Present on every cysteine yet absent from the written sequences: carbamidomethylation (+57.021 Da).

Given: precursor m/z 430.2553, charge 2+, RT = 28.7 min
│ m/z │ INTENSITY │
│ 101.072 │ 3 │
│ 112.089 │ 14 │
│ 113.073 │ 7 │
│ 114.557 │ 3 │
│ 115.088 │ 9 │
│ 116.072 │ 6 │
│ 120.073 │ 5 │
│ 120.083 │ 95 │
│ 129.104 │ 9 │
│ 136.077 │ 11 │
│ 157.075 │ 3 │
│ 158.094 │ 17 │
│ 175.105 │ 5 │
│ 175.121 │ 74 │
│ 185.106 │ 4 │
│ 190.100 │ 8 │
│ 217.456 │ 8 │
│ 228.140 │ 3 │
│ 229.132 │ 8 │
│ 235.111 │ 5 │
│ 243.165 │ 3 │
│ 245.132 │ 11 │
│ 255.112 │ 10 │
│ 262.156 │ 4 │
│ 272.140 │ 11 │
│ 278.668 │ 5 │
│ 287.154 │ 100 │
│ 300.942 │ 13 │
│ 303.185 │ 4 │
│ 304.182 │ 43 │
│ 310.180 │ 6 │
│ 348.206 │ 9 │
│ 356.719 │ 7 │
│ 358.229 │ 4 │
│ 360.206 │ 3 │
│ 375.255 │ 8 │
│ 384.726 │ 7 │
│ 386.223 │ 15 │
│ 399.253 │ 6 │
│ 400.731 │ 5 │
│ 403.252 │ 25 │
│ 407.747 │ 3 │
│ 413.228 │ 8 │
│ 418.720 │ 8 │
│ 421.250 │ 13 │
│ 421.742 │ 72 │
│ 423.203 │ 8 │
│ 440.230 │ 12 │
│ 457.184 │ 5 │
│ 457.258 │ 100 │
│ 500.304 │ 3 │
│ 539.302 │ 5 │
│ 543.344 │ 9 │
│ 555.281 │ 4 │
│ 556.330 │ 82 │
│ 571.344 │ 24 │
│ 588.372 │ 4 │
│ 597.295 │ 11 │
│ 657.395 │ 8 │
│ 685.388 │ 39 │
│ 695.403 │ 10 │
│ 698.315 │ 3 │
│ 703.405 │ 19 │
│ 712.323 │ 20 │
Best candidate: FRVPANR
Estimated confidence: 99%
Modified residues: none
Monoisotopic mass: 858.4824 Da
From protein: Glutamate--tRNA ligase (gltX, A0A1D2LJ95)
Protein positions: 160-166
Organism: Brochothrix thermosphacta
Precursor neutral mass: 858.496 Da
Residues whose order the peaks leave open: none
Matched peaks: 287.154 b2-NH3, 457.258 y4, 120.083 imm. F, 556.330 y5, 175.121 y1, 421.742 p-NH3²⁺, 304.182 b2, 685.388 b6, 403.252 b3, 571.344 b5, 158.094 y1-NH3, 386.223 b3-NH3, 112.089 imm. R-NH3, 421.250 p-H2O²⁺, 440.230 y4-NH3, 272.140 y2-NH3, 695.403 y6-NH3, 348.206 y6-NH3²⁺, 543.344 a5, 229.132 y4²⁺, 375.255 a3, 657.395 a6, 356.719 y6²⁺, 539.302 y5-NH3, 278.668 y5²⁺, 500.304 b4, 360.206 y3

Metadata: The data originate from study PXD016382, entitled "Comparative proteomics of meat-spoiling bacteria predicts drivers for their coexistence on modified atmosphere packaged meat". Sample details: material: bacterial cells; medium: meat simulation medium; time: exponential growth phase. The digestion used trypsin. Acquisition details: instrument Q Exactive HF-X, fragmentation HCD.